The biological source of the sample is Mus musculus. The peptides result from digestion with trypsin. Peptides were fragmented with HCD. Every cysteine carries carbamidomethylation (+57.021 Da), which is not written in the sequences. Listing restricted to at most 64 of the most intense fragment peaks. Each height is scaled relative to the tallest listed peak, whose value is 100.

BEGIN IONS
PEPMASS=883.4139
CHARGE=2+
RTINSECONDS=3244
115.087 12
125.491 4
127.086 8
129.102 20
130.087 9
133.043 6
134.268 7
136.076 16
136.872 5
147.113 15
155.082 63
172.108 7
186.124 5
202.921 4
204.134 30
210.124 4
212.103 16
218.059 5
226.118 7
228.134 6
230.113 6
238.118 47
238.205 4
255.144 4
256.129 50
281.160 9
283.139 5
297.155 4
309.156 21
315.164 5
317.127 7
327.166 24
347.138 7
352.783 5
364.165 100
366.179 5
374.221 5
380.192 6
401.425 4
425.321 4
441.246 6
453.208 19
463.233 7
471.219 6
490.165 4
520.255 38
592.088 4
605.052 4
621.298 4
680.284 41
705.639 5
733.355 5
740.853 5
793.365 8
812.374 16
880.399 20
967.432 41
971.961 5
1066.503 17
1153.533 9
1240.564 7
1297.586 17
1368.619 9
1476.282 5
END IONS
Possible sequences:
1. AAPGTAGSSVSSICGVCGK	0.99
Modified residues: only the fixed ones; Precursor error: -0.1 ppm; Explained intensity: 78%; Bond coverage: 16 of 18; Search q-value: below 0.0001; Source protein: MICAL-like protein 2 (Micall2, Q3TN34); Location: 175-193; Precursor neutral mass: 1764.813 Da; Order not fixed by the main ion series: P3-G4
Peak labels: y1 (147.113) | y2 (204.134) | y3 (364.165) | y4 (463.233) | y5 (520.255) | y6 (680.284) | y7 (793.365) | y8 (880.399) | y9 (967.432) | y10 (1066.503) | y11 (1153.533) | y12 (1240.564) | y13 (1297.586) | y14 (1368.619) | y17²⁺ (812.374) | b4 (297.155) | y1-H2O (129.102) | y1-NH3 (130.087) | y2-H2O (186.124) | y3-NH3 (347.138) | b5-H2O (380.192) | a2 (115.087) | int(PG-CO) (127.086) | int(PG) (155.082) | int(GTA-H2O) (212.103) | int(CG) (218.059) | int(APG) (226.118) | int(GTA) (230.113) | int(PGT-H2O) (238.118) | int(PGT) (256.129) | int(CGV) (317.127) | int(APGT) (327.166) | int(PGTAGS) (471.219) | immonium C(cam) (133.043)